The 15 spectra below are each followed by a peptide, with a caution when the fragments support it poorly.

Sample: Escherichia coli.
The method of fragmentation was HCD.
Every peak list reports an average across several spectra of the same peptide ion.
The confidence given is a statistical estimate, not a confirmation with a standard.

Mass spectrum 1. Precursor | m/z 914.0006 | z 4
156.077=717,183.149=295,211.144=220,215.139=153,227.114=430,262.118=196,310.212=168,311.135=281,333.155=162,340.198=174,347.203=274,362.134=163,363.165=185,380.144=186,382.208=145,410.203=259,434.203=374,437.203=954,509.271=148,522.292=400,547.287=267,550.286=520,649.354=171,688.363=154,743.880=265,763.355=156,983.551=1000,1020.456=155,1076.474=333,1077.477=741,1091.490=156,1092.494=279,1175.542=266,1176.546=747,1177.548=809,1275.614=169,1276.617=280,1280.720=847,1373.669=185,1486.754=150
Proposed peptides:
#1 C(cam)ALM(ox)KPAADKLAVELAKITFNAPTVPVVNNVDVK, probability 0.60
Fragment assignments: 688.363 y6+, 983.551 y9+, 1280.720 y12+

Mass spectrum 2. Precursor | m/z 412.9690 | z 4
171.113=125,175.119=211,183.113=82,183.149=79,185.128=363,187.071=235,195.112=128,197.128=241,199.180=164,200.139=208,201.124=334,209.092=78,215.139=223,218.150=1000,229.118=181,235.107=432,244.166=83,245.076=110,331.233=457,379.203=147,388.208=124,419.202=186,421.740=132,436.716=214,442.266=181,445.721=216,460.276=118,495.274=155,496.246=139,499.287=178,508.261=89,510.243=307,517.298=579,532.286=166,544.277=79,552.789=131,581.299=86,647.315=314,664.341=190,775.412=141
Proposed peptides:
#1 DFRLDKDELGEIAK, probability 0.99
Modifications: none | Bond coverage: 10 of 13 | Source protein: Methylglyoxal reductase DkgA (dkgA, Q46857)
Fragment assignments: 218.150 y2+, 331.233 y3+, 460.276 y4+, 517.298 y5+, 419.202 b3+, 532.286 b4+, 647.315 b5+, 775.412 b6+, 388.208 b6++, 445.721 b7++, 510.243 b8++, 200.139 y2-H2O+, 201.124 y2-NH3+, 442.266 y4-H2O+, 499.287 y5-H2O+, 379.203 b6-H2O++, 436.716 b7-H2O++, 235.107 a2+, 171.113 internal-LG, 185.128 internal-IA, 187.071 internal-GE, 229.118 internal-LD, 245.076 internal-DE

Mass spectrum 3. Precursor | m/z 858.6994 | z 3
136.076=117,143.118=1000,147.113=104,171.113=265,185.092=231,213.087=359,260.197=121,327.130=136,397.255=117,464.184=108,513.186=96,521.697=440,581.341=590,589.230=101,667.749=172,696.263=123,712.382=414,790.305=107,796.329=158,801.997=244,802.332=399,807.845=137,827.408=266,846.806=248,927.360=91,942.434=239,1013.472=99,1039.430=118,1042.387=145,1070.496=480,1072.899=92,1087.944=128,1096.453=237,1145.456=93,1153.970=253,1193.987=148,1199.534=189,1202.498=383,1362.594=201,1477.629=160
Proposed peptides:
#1 AVPDNGNYEHDYEGADDMPSHIK, probability 0.99
Modifications: none | Bond coverage: 17 of 22
Fragment assignments: 147.113 y1+, 260.197 y2+, 397.255 y3+, 581.341 y5+, 712.382 y6+, 827.408 y7+, 942.434 y8+, 1013.472 y9+, 1070.496 y10+, 1199.534 y11+, 1362.594 y12+, 1477.629 y13+, 807.845 y14++, 1039.430 y18++, 1096.453 y19++, 1153.970 y20++, 1202.498 y21++, 801.997 y21+++, 171.113 b2+, 1087.944 y19-NH3++, 1145.456 y20-NH3++, 1193.987 y21-NH3++, 143.118 a2+, 185.092 internal-PS, 213.087 internal-PD, 327.130 internal-PDN, 464.184 internal-GNYE, 136.076 Imm-Y, 802.332 y21+++ iso1

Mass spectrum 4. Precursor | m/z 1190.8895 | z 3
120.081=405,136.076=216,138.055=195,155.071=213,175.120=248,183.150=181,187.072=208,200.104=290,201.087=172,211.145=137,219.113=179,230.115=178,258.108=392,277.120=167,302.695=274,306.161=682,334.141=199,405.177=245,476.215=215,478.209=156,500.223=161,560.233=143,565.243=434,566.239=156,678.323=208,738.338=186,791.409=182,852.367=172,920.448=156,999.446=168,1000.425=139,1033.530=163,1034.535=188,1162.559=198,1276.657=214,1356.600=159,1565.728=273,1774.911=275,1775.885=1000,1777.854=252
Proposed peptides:
#1 AQFTQLDVLMN(deam)SLNSTSSYLTQQFDTSNSNSK, probability 0.30
#2 AQFTQLDVLMNSLN(deam)STSSYLTQQFDTSNSNSK, probability 0.30
Fragment assignments, taking the likeliest candidate: 852.367 y8+, 999.446 y9+, 500.223 y9++, 1356.600 y12+, 200.104 b2+, 120.081 Imm-F, 136.076 Imm-Y

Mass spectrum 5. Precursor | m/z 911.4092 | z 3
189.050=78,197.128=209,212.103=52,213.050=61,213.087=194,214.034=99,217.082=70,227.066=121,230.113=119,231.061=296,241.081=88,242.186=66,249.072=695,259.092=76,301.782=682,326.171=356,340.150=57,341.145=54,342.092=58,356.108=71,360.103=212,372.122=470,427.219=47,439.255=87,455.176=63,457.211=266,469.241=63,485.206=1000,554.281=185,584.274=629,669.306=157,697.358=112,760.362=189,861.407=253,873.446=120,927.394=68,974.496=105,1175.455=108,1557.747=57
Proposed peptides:
#1 C(pyrocam)DLLVIKPDQYQTPVELDDEEDD, probability 0.90
Modifications: cyclised carbamidomethylation on C1 | Bond coverage: 6 of 22 | Source protein: Universal stress protein E (uspE, P0AAC0)
Fragment assignments: 249.072 y2+, 1175.455 y10+, 372.122 b3+, 485.206 b4+, 584.274 b5+, 697.358 b6+, 1557.747 b13+, 231.061 y2-H2O+, 360.103 y3-H2O+, 457.211 a4+, 197.128 internal-PV, 212.103 internal-QT-H2O, 213.087 internal-PD, 230.113 internal-QT, 241.081 internal-EE-H2O, 242.186 internal-IK, 259.092 internal-EE, 326.171 internal-PVE, 341.145 internal-PDQ, 427.219 internal-TPVE, 439.255 internal-PVEL, 469.241 internal-KPDQ, 554.281 internal-PVELD, 669.306 internal-PVELDD

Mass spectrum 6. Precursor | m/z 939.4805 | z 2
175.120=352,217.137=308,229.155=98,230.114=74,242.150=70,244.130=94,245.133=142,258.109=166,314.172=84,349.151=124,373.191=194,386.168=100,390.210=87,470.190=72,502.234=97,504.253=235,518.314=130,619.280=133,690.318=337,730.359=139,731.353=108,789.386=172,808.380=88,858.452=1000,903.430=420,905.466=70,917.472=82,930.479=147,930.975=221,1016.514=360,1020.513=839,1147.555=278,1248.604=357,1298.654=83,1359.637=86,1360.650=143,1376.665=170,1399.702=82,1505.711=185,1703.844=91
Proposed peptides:
#1 AYNLTSVRDPNEMLVR, probability 0.90
Modifications: none | Bond coverage: 4 of 15 | Source protein: Ribosomal RNA small subunit methyltransferase G (rsmG, P0A6U5)
Fragment assignments: 175.120 y1+, 518.314 y4+, 858.452 y7+, 349.151 b3+, 1020.513 b9+, 1360.650 b12+, 1703.844 b15+, 1298.654 y11-NH3+, 1399.702 y12-NH3+, 930.479 precursor-H2O++, 930.975 precursor-NH3++, 217.137 internal-ML-CO, 245.133 internal-ML

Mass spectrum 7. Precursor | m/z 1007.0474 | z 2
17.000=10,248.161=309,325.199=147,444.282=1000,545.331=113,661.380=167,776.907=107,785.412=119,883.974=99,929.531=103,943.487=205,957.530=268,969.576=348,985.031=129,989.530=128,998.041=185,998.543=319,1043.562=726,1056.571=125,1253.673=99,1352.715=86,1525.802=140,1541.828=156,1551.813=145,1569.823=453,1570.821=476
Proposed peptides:
#1 APRPAPAPQAPAQNTTPVTK, probability 0.90
Modifications: none | Bond coverage: 7 of 19
Fragment assignments: 248.161 y2+, 444.282 y4+, 545.331 y5+, 1056.571 y10+, 1352.715 y13+, 325.199 b3+, 661.380 b7+, 957.530 b10+, 1253.673 b13+, 1569.823 b16+, 785.412 b16++, 1551.813 b16-H2O+, 929.531 a10+, 1541.828 a16+, 998.041 precursor-H2O++, 998.543 precursor-NH3++, 1570.821 b16+ iso1

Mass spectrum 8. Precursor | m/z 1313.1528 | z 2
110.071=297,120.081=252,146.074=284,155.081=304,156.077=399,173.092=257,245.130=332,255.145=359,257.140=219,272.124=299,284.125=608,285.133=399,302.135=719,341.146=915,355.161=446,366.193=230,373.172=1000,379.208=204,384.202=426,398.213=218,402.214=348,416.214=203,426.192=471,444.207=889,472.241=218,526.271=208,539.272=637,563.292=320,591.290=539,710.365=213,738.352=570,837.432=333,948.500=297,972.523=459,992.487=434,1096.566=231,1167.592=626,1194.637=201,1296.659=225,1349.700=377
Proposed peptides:
#1 ATEAAVSEEFGLAPFLPDQIHFVH, probability 0.90
Modifications: none | Bond coverage: 10 of 23 | Source protein: Aspartate--ammonia ligase (asnA, P00963)
Fragment assignments: 156.077 y1+, 255.145 y2+, 402.214 y3+, 539.272 y4+, 992.487 y8+, 1349.700 y11+, 173.092 b2+, 302.135 b3+, 373.172 b4+, 444.207 b5+, 384.202 y3-H2O+, 155.081 b2-H2O+, 284.125 b3-H2O+, 355.161 b4-H2O+, 416.214 a5+, 245.130 internal-PF, 257.140 internal-HF-CO, 272.124 internal-EAA, 285.133 internal-HF, 341.146 internal-PDQ, 379.208 internal-QIH, 398.213 internal-IHF, 526.271 internal-QIHF, 591.290 internal-PDQIH, 738.352 internal-PDQIHF, 110.071 Imm-H, 120.081 Imm-F

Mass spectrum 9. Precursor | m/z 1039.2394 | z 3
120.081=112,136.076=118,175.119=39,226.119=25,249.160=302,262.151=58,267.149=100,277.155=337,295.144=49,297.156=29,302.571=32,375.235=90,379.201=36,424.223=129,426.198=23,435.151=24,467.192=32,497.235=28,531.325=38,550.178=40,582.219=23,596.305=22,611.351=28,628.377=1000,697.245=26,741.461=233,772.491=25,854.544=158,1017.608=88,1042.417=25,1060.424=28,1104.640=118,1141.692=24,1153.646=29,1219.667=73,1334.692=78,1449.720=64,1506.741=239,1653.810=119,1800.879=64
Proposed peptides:
#1 APQAEVLTPGYKYNLTDINAAIALTQLVK, probability 0.60
Fragment assignments: 772.491 y7+, 1141.692 y11+, 1153.646 y21++, 297.156 b3+, 497.235 b5+, 596.305 b6+, 136.076 Imm-Y

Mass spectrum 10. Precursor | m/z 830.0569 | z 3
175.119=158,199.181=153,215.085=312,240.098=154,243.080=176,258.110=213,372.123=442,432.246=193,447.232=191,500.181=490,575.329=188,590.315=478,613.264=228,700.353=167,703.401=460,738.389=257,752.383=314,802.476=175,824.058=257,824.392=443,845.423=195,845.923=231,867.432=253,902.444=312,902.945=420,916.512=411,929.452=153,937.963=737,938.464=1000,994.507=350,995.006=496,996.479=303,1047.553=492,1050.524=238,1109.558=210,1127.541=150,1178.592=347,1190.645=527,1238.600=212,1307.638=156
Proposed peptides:
#1 C(pyrocam)VEQLAN(deam)WHKELEEYKNASR, probability 0.99
Modifications: cyclised carbamidomethylation on C1 and deamidation on N7 | Bond coverage: 15 of 19
Fragment assignments: 175.119 y1+, 447.232 y4+, 575.329 y5+, 738.389 y6+, 867.432 y7+, 996.479 y8+, 1109.558 y9+, 1238.600 y10+, 752.383 y12++, 845.423 y13++, 902.945 y14++, 938.464 y15++, 995.006 y16++, 243.080 b2+, 372.123 b3+, 500.181 b4+, 613.264 b5+, 929.452 y15-H2O++, 1050.524 y17-NH3++, 215.085 a2+, 824.058 precursor-H2O+++, 824.392 precursor-NH3+++, 240.098 internal-EQ-H2O, 258.110 internal-EQ, 845.923 y13++ iso1

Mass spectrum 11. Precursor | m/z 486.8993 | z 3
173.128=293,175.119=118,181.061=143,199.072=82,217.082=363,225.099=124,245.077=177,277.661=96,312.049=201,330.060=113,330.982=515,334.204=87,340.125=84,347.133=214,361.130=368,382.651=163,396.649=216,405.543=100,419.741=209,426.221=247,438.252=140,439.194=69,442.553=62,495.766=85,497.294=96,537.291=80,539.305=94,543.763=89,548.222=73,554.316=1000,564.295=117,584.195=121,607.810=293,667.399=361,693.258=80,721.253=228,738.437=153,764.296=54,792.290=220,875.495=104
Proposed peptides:
#1 DESHDHAIGGHRK, probability 0.99
Modifications: none | Bond coverage: 8 of 12 | Source protein: UvrABC system protein C (uvrC, P0A8G0)
Fragment assignments: 497.294 y4+, 554.316 y5+, 277.661 y5++, 667.399 y6+, 334.204 y6++, 738.437 y7+, 875.495 y8+, 438.252 y8++, 495.766 y9++, 564.295 y10++, 607.810 y11++, 405.543 y11+++, 245.077 b2+, 584.195 b5+, 721.253 b6+, 361.130 b6++, 792.290 b7+, 396.649 b7++, 537.291 y5-NH3+, 217.082 a2+, 693.258 a6+, 764.296 a7+, 225.099 internal-SH, 340.125 internal-SHD

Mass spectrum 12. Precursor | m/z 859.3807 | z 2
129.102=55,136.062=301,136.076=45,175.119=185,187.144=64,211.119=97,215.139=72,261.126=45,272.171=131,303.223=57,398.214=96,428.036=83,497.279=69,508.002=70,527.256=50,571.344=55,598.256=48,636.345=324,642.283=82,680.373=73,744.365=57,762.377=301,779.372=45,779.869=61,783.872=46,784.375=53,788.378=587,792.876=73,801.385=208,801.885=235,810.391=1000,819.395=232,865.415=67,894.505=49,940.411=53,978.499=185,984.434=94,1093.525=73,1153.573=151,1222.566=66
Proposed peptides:
#1 ARTS(ph)EDINDALNYR, probability 0.70
#2 ART(ph)SEDINDALNYR, probability 0.20
Source protein: Dihydroneopterin triphosphate 2'-epimerase (folX, P0AC19)
Fragment assignments, taking the likeliest candidate: 175.119 y1+, 636.345 y5+, 865.415 y7+, 978.499 y8+, 1093.525 y9+, 1222.566 y10+, 211.119 b2-NH3+, 398.214 b4-H3PO4+, 527.256 b5-H3PO4+, 642.283 b6-H3PO4+, 984.434 b9-H3PO4+, 810.391 precursor-H3PO4++, 136.076 Imm-Y

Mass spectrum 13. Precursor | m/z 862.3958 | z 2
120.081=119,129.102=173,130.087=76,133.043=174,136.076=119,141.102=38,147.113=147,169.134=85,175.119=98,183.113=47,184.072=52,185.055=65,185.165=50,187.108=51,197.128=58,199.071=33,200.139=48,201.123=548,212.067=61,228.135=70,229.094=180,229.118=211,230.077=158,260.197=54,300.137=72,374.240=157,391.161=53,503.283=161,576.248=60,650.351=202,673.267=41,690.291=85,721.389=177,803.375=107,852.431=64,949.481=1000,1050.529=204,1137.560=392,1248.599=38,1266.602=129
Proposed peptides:
#1 DLN(deam)NESTPMAFENIK, probability 0.55
#2 DLNN(deam)ESTPMAFENIK, probability 0.40
Source protein: Uncharacterized lipoprotein YdcL (ydcL, P64451)
Fragment assignments, taking the likeliest candidate: 147.113 y1+, 260.197 y2+, 374.240 y3+, 503.283 y4+, 650.351 y5+, 721.389 y6+, 852.431 y7+, 949.481 y8+, 1050.529 y9+, 1137.560 y10+, 1266.602 y11+, 229.118 b2+, 129.102 y1-H2O+, 130.087 y1-NH3+, 1248.599 y11-H2O+, 201.123 a2+, 200.139 internal-NI-CO, 228.135 internal-NI, 230.077 internal-N(deam)N, 300.137 internal-PMA, 391.161 internal-FEN, 576.248 internal-PMAFE, 690.291 internal-PMAFEN, 120.081 Imm-F

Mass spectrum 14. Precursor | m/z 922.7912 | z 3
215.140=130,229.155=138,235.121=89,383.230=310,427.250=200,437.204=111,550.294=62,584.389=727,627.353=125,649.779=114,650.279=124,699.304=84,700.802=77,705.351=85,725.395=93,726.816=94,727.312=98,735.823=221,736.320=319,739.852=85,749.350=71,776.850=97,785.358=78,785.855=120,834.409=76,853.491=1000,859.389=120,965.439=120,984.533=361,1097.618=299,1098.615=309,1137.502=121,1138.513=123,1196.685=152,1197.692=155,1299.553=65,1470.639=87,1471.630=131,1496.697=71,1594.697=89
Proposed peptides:
#1 ATPHIN(deam)AEMGDFADVVLMPGDPLRAK, probability 0.90
Modifications: deamidation on N6 | Bond coverage: 6 of 25 | Source protein: Purine nucleoside phosphorylase DeoD-type (deoD, P0ABP8)
Fragment assignments: 584.389 y5+, 853.491 y8+, 427.250 y8++, 984.533 y9+, 1097.618 y10+, 1196.685 y11+, 1471.630 b14+, 736.320 b14++, 785.855 b15++, 727.312 b14-H2O++, 776.850 b15-H2O++, 235.121 internal-PH, 1098.615 y10+ iso1, 1197.692 y11+ iso1

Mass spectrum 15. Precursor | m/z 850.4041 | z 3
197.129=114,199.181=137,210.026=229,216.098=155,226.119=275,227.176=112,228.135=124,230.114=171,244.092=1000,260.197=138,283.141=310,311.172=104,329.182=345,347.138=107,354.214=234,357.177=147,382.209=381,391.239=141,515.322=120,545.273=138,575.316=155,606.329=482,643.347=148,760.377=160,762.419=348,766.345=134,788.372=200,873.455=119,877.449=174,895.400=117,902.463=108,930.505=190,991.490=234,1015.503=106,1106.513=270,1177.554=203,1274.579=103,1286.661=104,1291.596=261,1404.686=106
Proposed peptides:
#1 DAGIPQGVYGWLN(deam)ADNDGVSQMIK, probability 0.45
#2 DAGIPQ(deam)GVYGWLNADNDGVSQMIK, probability 0.45
Source protein: Succinate semialdehyde dehydrogenase [NAD(P)+] Sad (sad, P76149)
Fragment assignments, taking the likeliest candidate: 260.197 y2+, 391.239 y3+, 606.329 y5+, 762.419 y7+, 877.449 y8+, 991.490 y9+, 1106.513 y10+, 1177.554 y11+, 244.092 b3+, 357.177 b4+, 1274.579 y12-H2O+, 216.098 a3+, 329.182 a4+, 226.119 internal-PQ, 283.141 internal-PQG, 347.138 internal-SQM, 382.209 internal-PQGV, 545.273 internal-PQGVY